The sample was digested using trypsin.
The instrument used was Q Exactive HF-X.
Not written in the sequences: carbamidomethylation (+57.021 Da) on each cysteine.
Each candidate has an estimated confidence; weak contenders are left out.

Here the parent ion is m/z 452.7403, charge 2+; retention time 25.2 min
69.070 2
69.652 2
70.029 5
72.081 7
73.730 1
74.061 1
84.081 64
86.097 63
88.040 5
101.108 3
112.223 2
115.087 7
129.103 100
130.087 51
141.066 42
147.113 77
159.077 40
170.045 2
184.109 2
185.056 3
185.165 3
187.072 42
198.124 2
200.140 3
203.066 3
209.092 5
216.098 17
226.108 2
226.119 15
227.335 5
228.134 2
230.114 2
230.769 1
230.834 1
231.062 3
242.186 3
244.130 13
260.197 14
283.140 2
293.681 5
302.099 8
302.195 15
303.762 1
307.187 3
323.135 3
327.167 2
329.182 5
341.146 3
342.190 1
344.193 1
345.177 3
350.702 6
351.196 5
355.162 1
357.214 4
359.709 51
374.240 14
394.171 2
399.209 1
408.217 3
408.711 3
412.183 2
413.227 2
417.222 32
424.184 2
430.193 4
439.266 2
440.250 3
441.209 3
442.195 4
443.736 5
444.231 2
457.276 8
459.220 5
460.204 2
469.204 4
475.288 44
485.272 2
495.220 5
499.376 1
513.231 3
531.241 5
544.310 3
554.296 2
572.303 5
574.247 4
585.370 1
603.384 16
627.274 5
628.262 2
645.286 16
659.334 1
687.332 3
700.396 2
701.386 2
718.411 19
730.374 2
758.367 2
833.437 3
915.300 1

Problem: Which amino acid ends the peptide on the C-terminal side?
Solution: K, lysine.

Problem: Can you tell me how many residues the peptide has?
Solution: 8 residues.

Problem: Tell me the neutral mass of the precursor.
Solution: The m/z less the proton mass (1.00728), all multiplied by 2, is 903.466 Da.

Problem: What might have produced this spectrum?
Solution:
  ADDKTNIK (99%)

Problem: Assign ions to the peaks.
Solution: y1 +K 147.113 | y2 +I 260.197 | y3 +N 374.240 | y4 +T 475.288 | y5 +K 603.384 | y5++ 302.195 | y6 +D 718.411 | y6++ 359.709 | y7 +D 833.437 | y7++ 417.222 | b2 +AD 187.072 | b3 +D 302.099 | b4 +K 430.193 | b5 +T 531.241 | b6 +N 645.286 | b7 +I 758.367 | y1-H2O 129.103 | y1-NH3 130.087 | y2-H2O 242.186 | y3-NH3 357.214 | y4-H2O 457.276 | y5-H2O 585.370 | y5-NH3++ 293.681 | y6-H2O 700.396 | y6-NH3 701.386 | y6-H2O++ 350.702 | y6-NH3++ 351.196 | y7-H2O++ 408.217 | y7-NH3++ 408.711 | b4-H2O 412.183 | b5-H2O 513.231 | b6-H2O 627.274 | b6-NH3 628.262 | a2 159.077 | a7 730.374 | prec-H2O++ 443.736 | prec-NH3++ 444.231 | int NI-CO 200.140 | int DD-CO 203.066 | int TN 216.098 | int NI 228.134 | int DD 231.062 | int DK 244.130 | int DKT-H2O 327.167 | int TNI 329.182 | int KTN 344.193 | int DKT 345.177 | int DKTN 459.220 | int DDKT 460.204 | immonium T 74.061 | immonium K-NH3 84.081 | immonium L/I 86.097 | immonium D 88.040 | immonium K 101.108